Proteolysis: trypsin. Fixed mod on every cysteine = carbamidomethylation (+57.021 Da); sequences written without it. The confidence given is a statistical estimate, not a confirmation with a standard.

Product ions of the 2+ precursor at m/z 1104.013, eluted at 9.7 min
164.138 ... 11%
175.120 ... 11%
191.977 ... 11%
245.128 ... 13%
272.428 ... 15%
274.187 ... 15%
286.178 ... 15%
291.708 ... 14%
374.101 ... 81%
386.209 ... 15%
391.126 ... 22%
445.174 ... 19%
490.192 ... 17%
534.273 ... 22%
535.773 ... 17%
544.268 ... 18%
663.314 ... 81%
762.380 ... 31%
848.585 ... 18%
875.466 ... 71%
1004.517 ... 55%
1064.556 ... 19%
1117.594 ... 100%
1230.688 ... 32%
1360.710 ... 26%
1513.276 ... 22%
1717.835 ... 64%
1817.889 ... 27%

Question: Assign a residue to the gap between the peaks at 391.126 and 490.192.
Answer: Observed difference: 99.066. Matching residue: valine (V). Residue mass: 99.068.

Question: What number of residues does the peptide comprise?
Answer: Residue count: 18.

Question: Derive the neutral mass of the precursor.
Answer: Mass (neutral) 2206.011 Da, computed as (m/z − 1.00728) × 2.

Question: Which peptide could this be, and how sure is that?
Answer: QDM[+15.9949]VDDQELLELVEMEVR
Confidence in the match: 99%
Next best: none

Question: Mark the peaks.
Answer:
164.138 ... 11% [?]
175.120 ... 11% [y1]
191.977 ... 11% [?]
245.128 ... 13% [?]
272.428 ... 15% [?]
274.187 ... 15% [y2]
286.178 ... 15% [?]
291.708 ... 14% [?]
374.101 ... 81% [b3-NH3]
386.209 ... 15% [y3-NH3]
391.126 ... 22% [b3]
445.174 ... 19% [?]
490.192 ... 17% [b4]
534.273 ... 22% [y4]
535.773 ... 17% [?]
544.268 ... 18% [?]
663.314 ... 81% [y5]
762.380 ... 31% [y6]
848.585 ... 18% [?]
875.466 ... 71% [y7]
1004.517 ... 55% [y8]
1064.556 ... 19% [?]
1117.594 ... 100% [y9]
1230.688 ... 32% [y10]
1360.710 ... 26% [?]
1513.276 ... 22% [?]
1717.835 ... 64% [y14]
1817.889 ... 27% [?]

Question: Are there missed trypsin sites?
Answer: No site was missed.

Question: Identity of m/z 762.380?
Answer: The peak at m/z 762.380 is assigned to y6, which represents the last 6 residues (VEMEVR), charge 1+.